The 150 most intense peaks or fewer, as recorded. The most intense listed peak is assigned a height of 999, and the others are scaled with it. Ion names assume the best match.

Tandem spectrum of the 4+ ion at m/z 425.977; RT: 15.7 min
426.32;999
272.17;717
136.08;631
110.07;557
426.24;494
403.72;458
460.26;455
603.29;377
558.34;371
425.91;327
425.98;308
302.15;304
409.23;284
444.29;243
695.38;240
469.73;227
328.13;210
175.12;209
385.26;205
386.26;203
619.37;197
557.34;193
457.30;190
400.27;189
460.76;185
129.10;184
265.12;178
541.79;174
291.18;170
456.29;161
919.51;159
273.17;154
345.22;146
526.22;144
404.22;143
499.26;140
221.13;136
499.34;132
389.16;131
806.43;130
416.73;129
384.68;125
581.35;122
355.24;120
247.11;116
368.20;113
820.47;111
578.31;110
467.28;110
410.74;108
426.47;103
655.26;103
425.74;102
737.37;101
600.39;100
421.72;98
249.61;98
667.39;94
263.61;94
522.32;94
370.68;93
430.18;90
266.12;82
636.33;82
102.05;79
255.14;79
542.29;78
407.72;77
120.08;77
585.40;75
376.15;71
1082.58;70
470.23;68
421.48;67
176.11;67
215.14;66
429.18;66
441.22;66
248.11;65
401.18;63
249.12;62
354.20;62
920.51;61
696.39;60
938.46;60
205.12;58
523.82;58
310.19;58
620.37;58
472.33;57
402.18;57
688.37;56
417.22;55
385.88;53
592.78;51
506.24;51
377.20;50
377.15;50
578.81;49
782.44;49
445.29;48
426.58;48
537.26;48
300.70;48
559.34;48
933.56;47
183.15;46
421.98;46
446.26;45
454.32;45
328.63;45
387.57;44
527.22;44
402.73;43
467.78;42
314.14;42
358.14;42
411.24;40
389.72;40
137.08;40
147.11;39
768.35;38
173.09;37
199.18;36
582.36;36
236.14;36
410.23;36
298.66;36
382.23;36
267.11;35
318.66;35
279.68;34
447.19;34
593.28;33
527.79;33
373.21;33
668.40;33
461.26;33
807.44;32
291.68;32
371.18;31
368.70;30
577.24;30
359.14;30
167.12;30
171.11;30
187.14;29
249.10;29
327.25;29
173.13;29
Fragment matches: imm(E) 102.05; imm(H) 110.07; imm(Y) 136.08; imm(Y) 13C 137.08; y4^3+ 167.12; y1 175.12; y2-NH3 255.14; b4^2+ 263.61; y2 272.17; y2 13C 273.17; y5^2+ 300.70; b5^2+ 328.13; b5^2+ 13C 328.63; y6^2+ 382.23; b6^2+ 384.68; b3 389.16; y3 400.27; y7^2+ 410.74; y7^2+ 13C 411.24; precursor-H2O^4+ 421.48; precursor-NH3^4+ 421.72; precursor-NH3^4+ 13C 421.98; b7^2+ 441.22; y8^2+ 467.28; y8^2+ 13C 467.78; b8^2+ 469.73; b8^2+ 13C 470.23; y4 499.34; y9^2+ 523.82; b4 526.22; b4 13C 527.22; b10-H2O^2+ 592.78; b10-H2O^2+ 13C 593.28; y5 600.39; b5 655.26; b6 768.35; y7 820.47; y8 933.56; b8 938.46
Sequences that fit:
1. RCEHEILGYTVKPR (prob. 0.99)
Modifications: none | Formula: C74H121N23O21S | Intensity explained: 29% | Bonds covered: 11 of 13 | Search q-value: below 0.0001 | Organism: Akkermansia muciniphila | Observed mass: 1699.879 Da
Probable second peptide in the scan: HVRENVALYPIHPR, charge 4, m/z 425.99; its peaks: y3 409.23; y4 522.32; y5 619.37; b5 636.33; b7 806.43; b8 919.51; b9 1082.58

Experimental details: Sample from Akkermansia muciniphila ATCC BAA-835. The sample: strain: MucT (ATCC BAA-835); material: cells; medium: basal medium; treatment: vehicle control; time: 21 h. Enzyme used for proteolysis: trypsin. Measured on Orbitrap Exploris 480 (HCD).